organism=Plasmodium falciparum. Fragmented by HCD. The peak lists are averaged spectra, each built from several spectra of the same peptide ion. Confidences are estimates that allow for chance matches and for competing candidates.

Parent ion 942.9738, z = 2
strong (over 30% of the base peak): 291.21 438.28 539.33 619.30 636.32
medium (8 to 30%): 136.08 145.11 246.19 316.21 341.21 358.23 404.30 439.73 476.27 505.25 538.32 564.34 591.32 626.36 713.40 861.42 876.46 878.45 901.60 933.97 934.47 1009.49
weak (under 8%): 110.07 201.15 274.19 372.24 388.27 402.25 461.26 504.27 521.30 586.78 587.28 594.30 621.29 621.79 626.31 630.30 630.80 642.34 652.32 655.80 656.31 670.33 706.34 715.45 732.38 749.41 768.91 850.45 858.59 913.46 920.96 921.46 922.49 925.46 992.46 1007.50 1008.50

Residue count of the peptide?
13 residues.

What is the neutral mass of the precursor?
It comes to 1883.933 Da, via (m/z − 1.00728) × 2.

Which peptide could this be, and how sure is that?
1) (+144.10)-GRYDIEMYSSTFK(+144.10) 0.99

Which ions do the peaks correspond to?
- y1, 291.21
- y2, 438.28
- y3, 539.33
- y4, 626.36
- y5, 713.40
- y6, 876.46
- y7, 1007.50
- b2, 358.23
- b3, 521.30
- b4, 636.32
- b5, 749.41
- b6, 878.45
- b6 2+, 439.73
- b7, 1009.49
- b7 2+, 505.25
- b8 2+, 586.78
- b9 2+, 630.30
- y1-NH3, 274.19
- b2-NH3, 341.21
- b4-NH3, 619.30
- b5-NH3, 732.38
- b6-NH3, 861.42
- b7-NH3, 992.46
- b9-H2O 2+, 621.29
- a6, 850.45
- precursor-H2O 2+, 933.97
- precursor-NH3 2+, 934.47
- Y immonium, 136.08
- intact tag, 145.11
- b8 2+ M+1, 587.28
- b9-H2O 2+ M+1, 621.79
- b9 2+ M+1, 630.80

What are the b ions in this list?
b2, b3, b4, b5, b6, b7, b8 and b9.

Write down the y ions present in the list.
y1, y2, y3, y4, y5, y6 and y7.

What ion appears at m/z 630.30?
The ion b9 2+ gives the peak at m/z 630.30; it corresponds to the first 9 residues (GRYDIEMYS), charge 2+.